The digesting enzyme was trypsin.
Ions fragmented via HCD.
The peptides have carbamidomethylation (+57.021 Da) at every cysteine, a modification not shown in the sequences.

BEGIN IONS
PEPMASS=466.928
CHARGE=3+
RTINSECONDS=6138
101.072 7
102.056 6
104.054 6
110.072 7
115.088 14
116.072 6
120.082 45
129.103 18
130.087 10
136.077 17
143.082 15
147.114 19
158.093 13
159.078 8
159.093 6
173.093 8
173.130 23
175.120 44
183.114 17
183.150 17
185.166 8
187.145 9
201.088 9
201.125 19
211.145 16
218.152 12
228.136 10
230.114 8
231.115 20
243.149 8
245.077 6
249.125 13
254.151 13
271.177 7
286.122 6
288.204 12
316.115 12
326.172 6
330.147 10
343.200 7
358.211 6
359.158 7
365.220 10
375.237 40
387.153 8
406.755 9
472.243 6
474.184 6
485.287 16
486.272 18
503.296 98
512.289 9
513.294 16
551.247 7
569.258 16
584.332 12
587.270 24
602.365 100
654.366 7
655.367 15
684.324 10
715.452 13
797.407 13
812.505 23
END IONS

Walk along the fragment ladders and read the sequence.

The neutral mass of the precursor (m/z 466.928, 3+) is 1397.762 Da.

Reading the y ions from the C-terminus, with water plus a proton (19.018) as the start:
y1 175.120: +156.102 = R
y2 288.204: +113.084 = L/I
y3 375.237: +87.033 = S
y4 503.296: +128.059 = Q
y5 602.365: +99.069 = V
y6 715.452: +113.087 = L/I
y7 812.505: +97.053 = P
Remaining mass between the last y ion and MH+: 586.26 = an unresolved gap

Take a proton (1.007) as the start and read the b series from the N-terminus:
b2 201.125: +200.118 = a gap that fits L/I + S, or T + V (order open)
b4 343.200: +142.075 = a gap consistent with A + A
b5 472.243: +129.043 = E
b6 587.270: +115.027 = D
b7 684.324: +97.054 = P
b8 797.407: +113.083 = L/I

These singly charged ions give only part of the sequence: <200.118><142.075>EDPLVQSLR. L is written for L/I.

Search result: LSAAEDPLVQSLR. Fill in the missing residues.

LS weighs 200.116, for the gap of 200.118.
AA weighs 142.074, for the gap of 142.075.
Total: 1397.751 Da calculated, 1397.762 Da from the precursor.

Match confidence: 99%
Identified fragments:
- 101.072: imm Q
- 102.056: imm E
- 115.088: int. AA-CO
- 143.082: int. AA
- 158.093: y1-NH3
- 159.078: int. SA
- 173.093: int. AE-CO
- 173.130: a2
- 175.120: y1
- 183.114: b2-H2O
- 183.150: int. PL-CO
- 201.088: int. AE
- 201.125: b2
- 211.145: int. PL
- 228.136: int. VQ
- 230.114: int. SAA
- 243.149: y4-H2O++
- 245.077: int. ED
- 254.151: b3-H2O
- 271.177: y2-NH3
- 288.204: y2
- 316.115: int. AED
- 326.172: int. DPL
- 343.200: b4
- 358.211: y3-NH3
- 359.158: int. SAAE
- 375.237: y3
- 387.153: int. AAED
- 406.755: y7++
- 472.243: b5
- 485.287: y4-H2O
- 486.272: y4-NH3
- 503.296: y4
- 569.258: b6-H2O
- 587.270: b6
- 602.365: y5
- 684.324: b7
- 715.452: y6
- 797.407: b8
- 812.505: y7